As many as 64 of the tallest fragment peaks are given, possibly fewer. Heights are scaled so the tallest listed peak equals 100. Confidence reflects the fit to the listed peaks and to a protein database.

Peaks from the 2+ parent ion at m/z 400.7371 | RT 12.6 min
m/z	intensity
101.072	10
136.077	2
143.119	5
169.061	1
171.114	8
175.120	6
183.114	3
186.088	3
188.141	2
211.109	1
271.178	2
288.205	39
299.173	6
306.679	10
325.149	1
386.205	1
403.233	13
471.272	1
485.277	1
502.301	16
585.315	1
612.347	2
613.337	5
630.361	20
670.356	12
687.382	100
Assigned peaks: imm(Q) (101.072) | a2 (143.119) | b2 (171.114) | y1 (175.120) | GQ internal (186.088) | a3 (271.178) | y2 (288.205) | b3 (299.173) | y5-H2O++ (306.679) | y3-NH3 (386.205) | y3 (403.233) | y4-NH3 (485.277) | y4 (502.301) | y5-H2O (612.347) | y5-NH3 (613.337) | y5 (630.361) | y6-NH3 (670.356) | y6 (687.382)
Best hit: IGQVDLR
Confidence: confident
PTMs: none
Backbone bonds with an ion: 6 of 6
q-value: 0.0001
Protein: Cytochrome-c oxidase (DEACI_0711, A0A8S0WEF1)
Protein positions: 140-146
Stretches of unproven order: none

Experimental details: The biological material was derived from Acididesulfobacillus acetoxydans. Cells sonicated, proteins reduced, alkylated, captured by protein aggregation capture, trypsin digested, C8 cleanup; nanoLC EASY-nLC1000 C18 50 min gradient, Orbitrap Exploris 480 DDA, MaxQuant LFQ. Experimental condition: strain: DSM 29876; material: cells; medium: anoxic basal medium with glycerol and yeast extract; time: mid-exponential phase; treatment: nitrate as electron acceptor (20 mM nitrate). The protease used was trypsin. The spectra come from Orbitrap Exploris 480, and fragmentation was by HCD.